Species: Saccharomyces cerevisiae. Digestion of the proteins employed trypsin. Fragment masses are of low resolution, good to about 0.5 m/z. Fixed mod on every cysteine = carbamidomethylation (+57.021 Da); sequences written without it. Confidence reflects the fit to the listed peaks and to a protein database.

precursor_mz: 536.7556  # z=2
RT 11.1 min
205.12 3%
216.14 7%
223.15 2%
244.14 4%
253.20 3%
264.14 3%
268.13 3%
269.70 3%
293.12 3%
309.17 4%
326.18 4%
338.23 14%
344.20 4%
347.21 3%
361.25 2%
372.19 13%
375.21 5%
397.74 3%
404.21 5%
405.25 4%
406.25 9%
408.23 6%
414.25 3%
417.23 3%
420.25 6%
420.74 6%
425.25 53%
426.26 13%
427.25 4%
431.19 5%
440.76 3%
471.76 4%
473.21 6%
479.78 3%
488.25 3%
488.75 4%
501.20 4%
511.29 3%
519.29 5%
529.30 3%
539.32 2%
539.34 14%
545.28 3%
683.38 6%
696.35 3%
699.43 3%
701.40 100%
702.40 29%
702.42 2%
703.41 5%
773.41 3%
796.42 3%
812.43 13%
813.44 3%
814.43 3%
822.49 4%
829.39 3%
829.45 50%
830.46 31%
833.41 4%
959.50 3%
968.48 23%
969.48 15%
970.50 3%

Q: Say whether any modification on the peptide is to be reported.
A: No, none.

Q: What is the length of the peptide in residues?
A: 8 residues in total.

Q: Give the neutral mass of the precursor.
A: By the relation M = (m/z − 1.00728) × 2, M is 1071.497 Da.

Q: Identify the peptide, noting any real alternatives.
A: NEQYLSYR (prob. 0.99)

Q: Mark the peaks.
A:
701.40 y5
425.25 y3
829.45 y6
830.46 y6 isotope
702.40 y5 isotope
338.23 y2
372.19 b3
426.26 y3 isotope
812.43 y6-NH3
406.25 y6-H2O++
216.14 a2
683.38 y5-H2O
408.23 y3-NH3
244.14 b2
344.20 a3
813.44 y6-NH3 isotope

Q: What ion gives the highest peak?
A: m/z 701.40 is y5: the last 5 residues (YLSYR), charge 1+.

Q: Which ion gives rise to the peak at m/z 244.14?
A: The peak at m/z 244.14 is b2: the first 2 residues (NE), charge 1+.

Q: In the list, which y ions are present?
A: y2, y3, y5 and y6.

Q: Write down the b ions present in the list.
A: b2 and b3.